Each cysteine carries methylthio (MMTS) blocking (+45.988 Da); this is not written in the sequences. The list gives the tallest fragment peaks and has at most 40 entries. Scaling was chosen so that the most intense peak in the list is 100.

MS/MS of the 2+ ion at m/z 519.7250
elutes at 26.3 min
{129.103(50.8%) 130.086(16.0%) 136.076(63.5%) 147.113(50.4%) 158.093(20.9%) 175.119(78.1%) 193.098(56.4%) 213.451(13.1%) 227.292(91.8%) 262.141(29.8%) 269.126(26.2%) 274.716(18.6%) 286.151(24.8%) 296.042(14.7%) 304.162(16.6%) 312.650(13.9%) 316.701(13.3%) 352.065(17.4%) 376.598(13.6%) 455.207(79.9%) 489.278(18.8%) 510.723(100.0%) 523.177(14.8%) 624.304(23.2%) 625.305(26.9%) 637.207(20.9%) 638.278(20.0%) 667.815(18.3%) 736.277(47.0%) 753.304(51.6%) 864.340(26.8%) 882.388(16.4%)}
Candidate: ERDCSVQR [0.99]
Modified residues: only the fixed ones; Formula: C38H67N15O15S2; Theoretical neutral mass: 1037.4382 Da; Mass error: -2.7 ppm; Share of listed intensity explained: 49%; Bonds covered: 7 of 7; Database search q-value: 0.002; Specificity: one end was not made by the enzyme; Stretches of unproven order: none
Annotation: 510.723 -> prec-H2O²⁺; 455.207 -> y7²⁺; 175.119 -> y1; 753.304 -> y6; 736.277 -> b6; 864.340 -> b7; 269.126 -> b2-NH3; 286.151 -> b2; 637.207 -> b5; 158.093 -> y1-NH3; 638.278 -> y5; 489.278 -> y4; 352.065 -> int(DCS)

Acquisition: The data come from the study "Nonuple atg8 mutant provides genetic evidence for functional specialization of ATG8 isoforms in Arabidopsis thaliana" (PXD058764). Source organism: Arabidopsis thaliana. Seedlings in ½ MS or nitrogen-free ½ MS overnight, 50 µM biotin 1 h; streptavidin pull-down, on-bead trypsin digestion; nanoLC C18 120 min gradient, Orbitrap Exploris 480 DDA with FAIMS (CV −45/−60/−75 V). Digestion was done with trypsin. Spectra from Orbitrap Exploris 480, fragmentation method HCD.